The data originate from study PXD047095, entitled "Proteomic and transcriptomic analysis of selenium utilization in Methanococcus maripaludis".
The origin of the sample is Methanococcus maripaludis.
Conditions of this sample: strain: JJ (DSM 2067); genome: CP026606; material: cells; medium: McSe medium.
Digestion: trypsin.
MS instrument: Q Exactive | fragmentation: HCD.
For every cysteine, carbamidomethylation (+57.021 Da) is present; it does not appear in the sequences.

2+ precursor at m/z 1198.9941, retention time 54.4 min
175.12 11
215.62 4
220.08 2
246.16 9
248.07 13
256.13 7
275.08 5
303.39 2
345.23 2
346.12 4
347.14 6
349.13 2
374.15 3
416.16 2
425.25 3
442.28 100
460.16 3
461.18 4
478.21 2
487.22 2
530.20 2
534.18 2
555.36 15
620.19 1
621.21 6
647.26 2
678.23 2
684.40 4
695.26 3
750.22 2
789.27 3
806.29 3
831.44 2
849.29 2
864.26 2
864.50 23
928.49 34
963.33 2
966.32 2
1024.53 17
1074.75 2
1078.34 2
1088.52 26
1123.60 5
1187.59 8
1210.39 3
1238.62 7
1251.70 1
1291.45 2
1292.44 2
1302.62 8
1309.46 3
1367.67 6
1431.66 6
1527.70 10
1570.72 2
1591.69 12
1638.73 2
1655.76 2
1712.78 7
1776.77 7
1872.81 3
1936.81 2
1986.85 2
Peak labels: 175.12 [y1 +R], 246.16 [y2 +A], 345.23 [y3 +V], 442.28 [y4 +P], 555.36 [y5 +I], 684.40 [y6 +E], 831.44 [y7 +M[Oxidation]], 928.49 [y8 +P], 1088.52 [y9 +C], 1187.59 [y10 +V], 1302.62 [y11 +D], 1431.66 [y12 +E], 1591.69 [y13 +C], 1776.77 [y15 +GQ], 1936.81 [y16 +C], 248.07 [b2 +SC], 347.14 [b3 +V], 461.18 [b4 +N], 621.21 [b5 +C], 678.23 [b6 +G], 806.29 [b7 +Q], 966.32 [b8 +C], 1210.39 [b10 +ED], 1309.46 [b11 +V], 425.25 [y4-NH3], 864.50 [y8-CH4SO], 1024.53 [y9-CH4SO], 1123.60 [y10-CH4SO], 1238.62 [y11-CH4SO], 1367.67 [y12-CH4SO], 1527.70 [y13-CH4SO], 1655.76 [y14-CH4SO], 1712.78 [y15-CH4SO], 1872.81 [y16-CH4SO], 1986.85 [y17-CH4SO], 789.27 [b7-NH3], 1078.34 [b9-NH3], 1291.45 [b11-H2O], 1292.44 [b11-NH3], 220.08 [a2], 275.08 [int NC], 346.12 [int CGQ], 374.15 [int CVN], 460.16 [int NCGQ], 487.22 [int PM[Oxidation]EI]
Proposed peptides:
#1 SCVNCGQCEDVCPM[Oxidation]EIPVAR (99%)
Monoisotopic mass: 2395.9687 Da | Cleavages seen: 18 of 19 | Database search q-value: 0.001 | Protein: F420-dependent formate dehydrogenase 1 subunit beta (fdhB1, Q6LXQ2) | Organism: Methanococcus maripaludis | Order not shown by the fragments: S1-C2